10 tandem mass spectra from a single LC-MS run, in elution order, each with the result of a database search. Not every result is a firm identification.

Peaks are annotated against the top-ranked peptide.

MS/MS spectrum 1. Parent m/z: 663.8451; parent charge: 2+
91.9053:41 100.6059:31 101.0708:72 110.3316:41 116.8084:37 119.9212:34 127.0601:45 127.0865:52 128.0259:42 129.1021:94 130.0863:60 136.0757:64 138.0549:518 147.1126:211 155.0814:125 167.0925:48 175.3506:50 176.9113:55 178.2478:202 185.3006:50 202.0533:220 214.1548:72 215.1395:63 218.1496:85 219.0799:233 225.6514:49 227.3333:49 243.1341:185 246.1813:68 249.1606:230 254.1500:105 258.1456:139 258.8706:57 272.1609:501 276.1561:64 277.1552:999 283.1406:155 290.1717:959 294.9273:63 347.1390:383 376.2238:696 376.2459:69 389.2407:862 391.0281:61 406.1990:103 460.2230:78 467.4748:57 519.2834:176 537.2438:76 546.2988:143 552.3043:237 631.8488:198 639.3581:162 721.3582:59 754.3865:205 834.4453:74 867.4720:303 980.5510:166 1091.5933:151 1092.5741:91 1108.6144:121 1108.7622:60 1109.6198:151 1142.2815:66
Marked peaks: 147.1126: y1 +K; 218.1496: y2 +A; 639.3581: y5 +NH(cam)L; 754.3865: y6 +D; 867.4720: y7 +I; 980.5510: y8 +I; 1108.6144: y9 +Q; 219.0799: b2 +AM(ox); 347.1390: b3 +Q; 460.2230: b4 +I; 129.1021: y1-H2O; 130.0863: y1-NH3; 1091.5933: y9-NH3; 546.2988: y9-NH3++; 155.0814: b2-CH4SO; 283.1406: b3-CH4SO; 631.8488: precursor-CH4SO++; 537.2438: int(IDNH(cam)); 101.0708: imm Q; 1109.6198: y9 isotope
Best hit: AM(ox)QIIDNH(cam)LAK, probability 0.70

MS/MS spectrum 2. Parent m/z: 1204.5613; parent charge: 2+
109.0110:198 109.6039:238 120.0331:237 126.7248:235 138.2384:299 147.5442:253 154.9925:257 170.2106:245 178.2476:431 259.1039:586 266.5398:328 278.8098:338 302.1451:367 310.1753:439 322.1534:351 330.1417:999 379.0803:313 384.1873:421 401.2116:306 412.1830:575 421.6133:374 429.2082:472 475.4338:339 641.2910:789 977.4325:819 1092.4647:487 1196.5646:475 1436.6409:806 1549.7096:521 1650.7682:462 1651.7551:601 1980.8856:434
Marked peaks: 310.1753: y2 +YK; 977.4325: y8; 1092.4647: y9 +D; 1436.6409: y12 +SEK; 1549.7096: y13 +I; 1650.7682: y14 +T; 259.1039: b3 +SGN; 330.1417: b4 +A; 429.2082: b5 +V; 412.1830: b5-NH3; 641.2910: b7-H2O; 302.1451: a4; 401.2116: a5
Best hit: SGNAVETVTISEKDGQETDHYK, probability 0.90
PTMs: none
Formula: C100H158N28O41
Monoisotopic mass: 2407.1139 Da
Precursor mass error: -2.4 ppm
Share of listed intensity explained: 55%
Order taken from the database: S1-N3, E6-V8, S11-K13, G15-H20, Y21-K22

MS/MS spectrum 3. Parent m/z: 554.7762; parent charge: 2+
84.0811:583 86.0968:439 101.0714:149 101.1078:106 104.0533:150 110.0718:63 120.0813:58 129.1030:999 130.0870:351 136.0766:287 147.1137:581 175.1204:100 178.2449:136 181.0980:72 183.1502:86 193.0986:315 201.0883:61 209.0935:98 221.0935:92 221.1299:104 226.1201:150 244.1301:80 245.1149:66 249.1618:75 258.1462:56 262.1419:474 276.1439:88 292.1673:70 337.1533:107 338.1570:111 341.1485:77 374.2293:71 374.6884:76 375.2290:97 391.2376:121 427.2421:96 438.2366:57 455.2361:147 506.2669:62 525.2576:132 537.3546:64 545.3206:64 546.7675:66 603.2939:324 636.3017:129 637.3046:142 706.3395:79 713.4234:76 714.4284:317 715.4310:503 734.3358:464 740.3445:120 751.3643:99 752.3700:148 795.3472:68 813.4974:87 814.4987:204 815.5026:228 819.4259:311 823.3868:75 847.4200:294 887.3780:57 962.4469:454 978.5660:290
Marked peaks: 147.1137: y1 +K; 262.1419: y2 +D; 375.2290: y3 +I; 506.2669: y4 +M; 603.2939: b4; 734.3358: b5 +M; 847.4200: b6 +I; 962.4469: b7 +D; 129.1030: y1-H2O; 130.0870: y1-NH3; 244.1301: y2-H2O; 245.1149: y2-NH3; 706.3395: a5; 819.4259: a6; 84.0811: imm K-NH3; 86.0968: imm L/I; 101.0714: imm Q; 101.1078: imm K; 104.0533: imm M; 136.0766: imm Y
Best hit: (+26)-RYQEMIDK, probability 0.75

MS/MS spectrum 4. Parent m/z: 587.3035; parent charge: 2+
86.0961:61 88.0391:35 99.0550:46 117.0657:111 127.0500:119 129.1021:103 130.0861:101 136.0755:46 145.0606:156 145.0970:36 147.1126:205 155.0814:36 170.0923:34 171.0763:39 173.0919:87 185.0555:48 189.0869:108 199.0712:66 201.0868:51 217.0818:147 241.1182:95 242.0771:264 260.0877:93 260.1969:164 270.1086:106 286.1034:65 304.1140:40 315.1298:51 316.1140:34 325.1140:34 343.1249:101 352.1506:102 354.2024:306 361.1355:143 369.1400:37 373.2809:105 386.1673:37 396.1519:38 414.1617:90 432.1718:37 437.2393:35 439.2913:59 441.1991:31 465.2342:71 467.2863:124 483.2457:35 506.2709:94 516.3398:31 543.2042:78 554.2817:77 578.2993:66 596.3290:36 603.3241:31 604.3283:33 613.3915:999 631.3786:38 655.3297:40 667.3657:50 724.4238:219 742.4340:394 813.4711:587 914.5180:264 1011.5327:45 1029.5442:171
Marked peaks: 147.1126: y1 +K; 260.1969: y2 +I; 373.2809: y3 +L; 516.3398: y4 +E(me); 613.3915: y5 +P; 742.4340: y6 +E; 813.4711: y7 +A; 914.5180: y8 +T; 1029.5442: y9 +D; 145.0606: b2 +GS; 260.0877: b3 +D; 361.1355: b4 +T; 432.1718: b5 +A; 129.1021: y1-H2O; 130.0861: y1-NH3; 724.4238: y6-H2O; 1011.5327: y9-H2O; 506.2709: y9-H2O++; 127.0500: b2-H2O; 242.0771: b3-H2O; 343.1249: b4-H2O; 414.1617: b5-H2O; 543.2042: b6-H2O; 117.0657: a2; 578.2993: precursor-H2O++; 145.0970: int(TA-CO); 155.0814: int(TA-H2O); 173.0919: int(TA); 189.0869: int(DT-CO); 199.0712: int(DT-H2O); 201.0868: int(AE); 217.0818: int(DT); 241.1182: int(PE(me)); 286.1034: int(SDT-H2O); 304.1140: int(SDT); 354.2024: int(PE(me)L); 441.1991: int(AEPE(me)); 467.2863: int(PE(me)LI); 483.2457: int(EPE(me)L); 86.0961: imm L/I; 88.0391: imm D
Best hit: GSDTAEPE(me)LIK, probability 0.90
PTMs: methylation on E8
Formula: C50H84N12O20
Monoisotopic mass: 1172.5925 Da
Precursor mass error: -0.0 ppm
Share of listed intensity explained: 84%
Order taken from the database: G1-S2

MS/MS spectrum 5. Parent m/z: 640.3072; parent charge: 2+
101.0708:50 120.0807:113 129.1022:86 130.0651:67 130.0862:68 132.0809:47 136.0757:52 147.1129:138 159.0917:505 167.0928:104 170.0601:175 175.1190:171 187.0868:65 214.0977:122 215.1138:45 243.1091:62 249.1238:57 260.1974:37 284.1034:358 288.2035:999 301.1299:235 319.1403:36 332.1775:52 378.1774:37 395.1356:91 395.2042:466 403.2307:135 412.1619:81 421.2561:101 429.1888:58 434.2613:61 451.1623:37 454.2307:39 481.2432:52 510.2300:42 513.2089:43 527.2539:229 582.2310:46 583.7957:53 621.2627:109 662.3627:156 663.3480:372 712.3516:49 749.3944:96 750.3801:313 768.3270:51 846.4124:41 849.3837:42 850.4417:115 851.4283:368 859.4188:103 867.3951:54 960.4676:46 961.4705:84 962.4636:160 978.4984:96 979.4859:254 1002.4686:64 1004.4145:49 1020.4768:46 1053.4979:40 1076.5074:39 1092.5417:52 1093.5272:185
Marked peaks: 175.1190: y1 +R; 288.2035: y2 +L; 403.2307: y3 +N(deam); 663.3480: y5 +PY; 332.1775: y5++; 750.3801: y6 +S; 851.4283: y7 +T; 979.4859: y8 +Q; 1093.5272: y9 +N; 301.1299: b2 +WN; 429.1888: b3 +Q; 961.4705: y8-H2O; 962.4636: y8-NH3; 481.2432: y8-H2O++; 1076.5074: y9-NH3; 284.1034: b2-NH3; 412.1619: b3-NH3; 513.2089: b4-NH3; 215.1138: int(NQ-CO); 243.1091: int(NQ); 101.0708: imm Q; 136.0757: imm Y; 159.0917: imm W
Best hit: WNQTSPYN(deam)LR, probability 0.99
PTMs: deamidation on N8
Formula: C57H82N16O18
Monoisotopic mass: 1278.5993 Da
Precursor mass error: +0.4 ppm
Share of listed intensity explained: 57%
Order taken from the database: P6-Y7

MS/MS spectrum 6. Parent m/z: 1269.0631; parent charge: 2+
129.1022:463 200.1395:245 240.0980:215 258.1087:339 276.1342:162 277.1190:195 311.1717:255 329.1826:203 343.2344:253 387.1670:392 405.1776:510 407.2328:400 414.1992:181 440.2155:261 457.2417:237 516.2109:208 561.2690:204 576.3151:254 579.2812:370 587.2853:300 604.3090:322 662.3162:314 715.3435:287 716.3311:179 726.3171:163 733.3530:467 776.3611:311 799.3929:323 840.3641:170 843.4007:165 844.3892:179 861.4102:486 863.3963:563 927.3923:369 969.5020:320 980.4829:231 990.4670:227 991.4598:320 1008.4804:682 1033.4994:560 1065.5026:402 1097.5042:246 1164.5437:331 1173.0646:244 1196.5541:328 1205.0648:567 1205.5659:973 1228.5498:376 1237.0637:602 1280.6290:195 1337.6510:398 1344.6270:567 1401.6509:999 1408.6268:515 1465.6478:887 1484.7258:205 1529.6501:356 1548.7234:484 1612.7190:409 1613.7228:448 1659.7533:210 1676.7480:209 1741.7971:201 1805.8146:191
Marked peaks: 726.3171: y6; 840.3641: y7 +N; 927.3923: y8 +S; 1097.5042: y10 +GL; 1228.5498: y11 +M; 1529.6501: y14 +GPM(ox); 200.1395: b2 +AK; 329.1826: b3 +E; 457.2417: b4 +Q; 604.3090: b5 +F; 733.3530: b6 +E; 861.4102: b7 +Q; 1008.4804: b8 +F; 1065.5026: b9 +G; 129.1022: y1-H2O; 1408.6268: y13-CH4SO; 1465.6478: y14-CH4SO; 1612.7190: y15-CH4SO; 311.1717: b3-H2O; 440.2155: b4-NH3; 587.2853: b5-NH3; 715.3435: b6-H2O; 716.3311: b6-NH3; 843.4007: b7-H2O; 844.3892: b7-NH3; 990.4670: b8-H2O; 991.4598: b8-NH3; 576.3151: a5; 980.4829: a8; 1237.0637: precursor-CH4SO++; 387.1670: int(EQF-H2O); 405.1776: int(EQF); 1613.7228: y15-CH4SO isotope
Best hit: AKEQFEQFGPM(ox)MGLSNMGDM(diox)IK, probability 0.55; alternatively AKEQFEQFGPM(ox)MGLSNM(diox)GDMIK, probability 0.25; alternatively AKEQFEQFGPMM(ox)GLSNM(diox)GDMIK, probability 0.05
The fragments leave the site open.

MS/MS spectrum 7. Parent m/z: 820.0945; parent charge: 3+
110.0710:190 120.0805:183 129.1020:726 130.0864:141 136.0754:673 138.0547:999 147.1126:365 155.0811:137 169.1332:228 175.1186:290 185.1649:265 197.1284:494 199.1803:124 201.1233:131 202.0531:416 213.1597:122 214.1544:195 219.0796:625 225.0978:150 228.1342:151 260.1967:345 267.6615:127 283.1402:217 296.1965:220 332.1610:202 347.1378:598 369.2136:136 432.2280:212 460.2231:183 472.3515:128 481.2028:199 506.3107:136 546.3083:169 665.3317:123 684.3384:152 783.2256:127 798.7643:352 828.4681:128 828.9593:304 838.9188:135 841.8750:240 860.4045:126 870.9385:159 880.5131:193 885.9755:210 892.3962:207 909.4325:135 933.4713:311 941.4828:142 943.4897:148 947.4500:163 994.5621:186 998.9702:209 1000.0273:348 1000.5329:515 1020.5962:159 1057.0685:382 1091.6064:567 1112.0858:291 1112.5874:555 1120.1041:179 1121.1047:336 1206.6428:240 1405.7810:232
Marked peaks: 147.1126: y1 +K; 260.1967: y2 +L; 472.3515: y4 +LV; 880.5131: y8; 994.5621: y9 +N; 1091.6064: y10 +P; 546.3083: y10++; 1206.6428: y11 +D; 1405.7810: y13 +AK; 828.4681: y15++ +HL; 885.9755: y16++ +N(deam); 943.4897: y17++ +D; 1000.0273: y18++ +I; 219.0796: b2 +AM(ox); 347.1378: b3 +Q; 460.2231: b4 +I; 684.3384: b12++; 129.1020: y1-H2O; 130.0864: y1-NH3; 1112.0858: y20-NH3++; 155.0811: b2-CH4SO; 283.1402: b3-CH4SO; 432.2280: a4; 798.7643: precursor-CH4SO+++; 481.2028: int(IDN(deam)H); 110.0710: imm H; 136.0754: imm Y; 1000.5329: y18++ isotope; 1112.5874: y20-NH3++ isotope
Best hit: AM(ox)QIIDN(deam)HLAKDPNSYSALVLK, probability 0.95
PTMs: oxidation on M2 and deamidation on N7
Formula: C108H176N28O35S
Monoisotopic mass: 2457.2574 Da
Precursor mass error: +1.8 ppm
Share of listed intensity explained: 53%
Order taken from the database: A1-M2, H8-L9, A10-K11, S15-A18, L19-V20

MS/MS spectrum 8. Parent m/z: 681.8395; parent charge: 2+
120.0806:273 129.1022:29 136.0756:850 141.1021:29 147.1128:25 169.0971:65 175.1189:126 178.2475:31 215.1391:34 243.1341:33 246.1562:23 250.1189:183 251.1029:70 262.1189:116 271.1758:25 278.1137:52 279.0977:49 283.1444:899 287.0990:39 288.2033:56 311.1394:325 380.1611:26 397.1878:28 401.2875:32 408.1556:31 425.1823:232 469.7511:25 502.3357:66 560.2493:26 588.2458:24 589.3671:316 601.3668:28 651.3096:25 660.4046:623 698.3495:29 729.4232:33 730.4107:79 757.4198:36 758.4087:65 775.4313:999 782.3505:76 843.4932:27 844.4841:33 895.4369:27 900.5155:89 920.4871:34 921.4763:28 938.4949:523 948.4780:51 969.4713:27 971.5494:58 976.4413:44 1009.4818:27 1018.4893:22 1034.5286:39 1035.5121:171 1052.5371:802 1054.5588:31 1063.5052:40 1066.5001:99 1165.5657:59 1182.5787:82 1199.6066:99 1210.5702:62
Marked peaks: 175.1189: y1 +R; 288.2033: y2 +L; 401.2875: y3 +I; 502.3357: y4 +T; 589.3671: y5 +S; 660.4046: y6 +A; 775.4313: y7 +N(deam); 938.4949: y8 +Y; 469.7511: y8++; 1052.5371: y9 +N; 1199.6066: y10 +F; 311.1394: b2 +YF; 425.1823: b3 +N; 588.2458: b4 +Y; 271.1758: y2-NH3; 757.4198: y7-H2O; 758.4087: y7-NH3; 920.4871: y8-H2O; 921.4763: y8-NH3; 1034.5286: y9-H2O; 1035.5121: y9-NH3; 1182.5787: y10-NH3; 408.1556: b3-NH3; 283.1444: a2; 397.1878: a3; 560.2493: a4; 215.1391: int(TI); 250.1189: int(NY-CO); 251.1029: int(YN(deam)-CO); 262.1189: int(FN); 278.1137: int(NY); 279.0977: int(YN(deam)); 120.0806: imm F; 136.0756: imm Y
Best hit: YFNYN(deam)ASTILR, probability 0.99
PTMs: deamidation on N5
Formula: C63H91N15O19
Monoisotopic mass: 1361.6616 Da
Precursor mass error: +2.1 ppm
Share of listed intensity explained: 85%
Order taken from the database: none

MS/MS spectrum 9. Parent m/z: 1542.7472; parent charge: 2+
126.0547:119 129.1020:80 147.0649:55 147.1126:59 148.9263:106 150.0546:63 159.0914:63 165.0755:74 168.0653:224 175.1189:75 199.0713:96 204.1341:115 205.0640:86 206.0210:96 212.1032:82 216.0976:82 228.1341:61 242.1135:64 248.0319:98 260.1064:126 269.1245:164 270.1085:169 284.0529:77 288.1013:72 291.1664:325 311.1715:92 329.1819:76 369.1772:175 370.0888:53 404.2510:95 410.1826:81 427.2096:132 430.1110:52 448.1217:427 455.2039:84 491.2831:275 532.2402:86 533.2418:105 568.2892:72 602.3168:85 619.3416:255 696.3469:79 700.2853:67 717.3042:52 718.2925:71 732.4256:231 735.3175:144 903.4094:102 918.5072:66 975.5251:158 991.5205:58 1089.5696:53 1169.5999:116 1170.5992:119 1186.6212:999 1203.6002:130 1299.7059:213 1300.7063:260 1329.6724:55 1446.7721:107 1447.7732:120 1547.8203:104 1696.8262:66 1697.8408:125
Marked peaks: 147.1126: y1 +K; 204.1341: y2 +G; 291.1664: y3 +S; 404.2510: y4 +L; 491.2831: y5 +S; 619.3416: y6 +Q; 732.4256: y7 +L; 918.5072: y8 +W; 975.5251: y9 +G; 1089.5696: y10 +N; 1186.6212: y11 +P; 1299.7059: y12 +L; 1446.7721: y13 +F; 1547.8203: y14 +T; 260.1064: b3 +AMG; 735.3175: b7; 129.1020: y1-H2O; 602.3168: y6-NH3; 1169.5999: y11-NH3; 717.3042: b7-H2O; 718.2925: b7-NH3; 903.4094: b9-H2O; 205.0640: int(GM(ox)); 212.1032: int(PN); 216.0976: int(TN); 228.1341: int(NL); 269.1245: int(PNG); 311.1715: int(TNL-H2O); 329.1819: int(TNL); 455.2039: int(PNGW); 568.2892: int(PNGWL); 696.3469: int(PNGWLQ); 159.0914: imm W; 1170.5992: y11-NH3 isotope; 1300.7063: y12 isotope; 1447.7732: y13 isotope
Best hit: AMGM(ox)TNLSVN(deam)GTDNLTFLPNGWLQSLSGK at M+1, probability 0.75; alternatively AMGM(ox)TNLSVNGTDN(deam)LTFLPNGWLQSLSGK at M+1, probability 0.15

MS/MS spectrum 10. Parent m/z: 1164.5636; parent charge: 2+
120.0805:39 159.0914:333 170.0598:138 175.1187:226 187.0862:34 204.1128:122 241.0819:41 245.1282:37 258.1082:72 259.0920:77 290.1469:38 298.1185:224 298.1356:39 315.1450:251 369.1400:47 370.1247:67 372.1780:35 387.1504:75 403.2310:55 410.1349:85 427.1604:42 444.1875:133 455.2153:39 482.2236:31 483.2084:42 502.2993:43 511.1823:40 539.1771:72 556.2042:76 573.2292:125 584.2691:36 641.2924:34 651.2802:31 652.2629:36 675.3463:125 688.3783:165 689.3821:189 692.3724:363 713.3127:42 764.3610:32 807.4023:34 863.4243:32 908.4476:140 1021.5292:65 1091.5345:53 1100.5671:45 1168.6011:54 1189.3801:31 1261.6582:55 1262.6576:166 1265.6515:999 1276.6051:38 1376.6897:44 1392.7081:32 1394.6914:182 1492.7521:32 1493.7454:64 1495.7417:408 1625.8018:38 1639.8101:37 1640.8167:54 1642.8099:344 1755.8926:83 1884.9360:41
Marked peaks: 175.1187: y1 +R; 290.1469: y2 +D; 403.2310: y3 +I; 502.2993: y4 +V; 692.3724: y5 +W(kyn); 807.4023: y6 +D; 908.4476: y7 +T; 1021.5292: y8 +I; 1168.6011: y9 +F; 1265.6515: y10 +P; 1394.6914: y11 +E; 1495.7417: y12 +T; 1642.8099: y13 +F; 1755.8926: y14 +L; 1884.9360: y15 +E; 315.1450: b2 +WQ; 444.1875: b3 +E; 573.2292: b4 +E; 675.3463: y5-NH3; 1376.6897: y11-H2O; 298.1185: b2-NH3; 427.1604: b3-NH3; 556.2042: b4-NH3; 241.0819: int(EE-H2O); 245.1282: int(PF); 258.1082: int(QE); 259.0920: int(EE); 369.1400: int(QEE-H2O); 372.1780: int(EEL); 387.1504: int(QEE); 764.3610: int(PFITDW(kyn)); 120.0805: imm F; 159.0914: imm W
Best hit: WQEELFTEPFITDW(kyn)VIDR, probability 0.90
PTMs: oxidation to kynurenine on W14
Formula: C109H154N24O33
Monoisotopic mass: 2327.1110 Da
Precursor mass error: +0.7 ppm
Share of listed intensity explained: 72%
Order taken from the database: W1-Q2

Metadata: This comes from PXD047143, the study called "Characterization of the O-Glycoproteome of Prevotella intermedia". Sample source (organism): Prevotella intermedia ATCC 25611 = DSM 20706. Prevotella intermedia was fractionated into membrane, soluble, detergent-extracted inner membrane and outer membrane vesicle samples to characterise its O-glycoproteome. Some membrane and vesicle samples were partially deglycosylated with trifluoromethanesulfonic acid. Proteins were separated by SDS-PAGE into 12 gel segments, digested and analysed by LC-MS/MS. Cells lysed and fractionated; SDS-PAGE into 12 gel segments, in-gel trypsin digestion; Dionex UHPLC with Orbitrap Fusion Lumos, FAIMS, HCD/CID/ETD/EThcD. The sample: strain: ATCC 25611. Protein cleavage by trypsin. Data acquired on Orbitrap Fusion Lumos.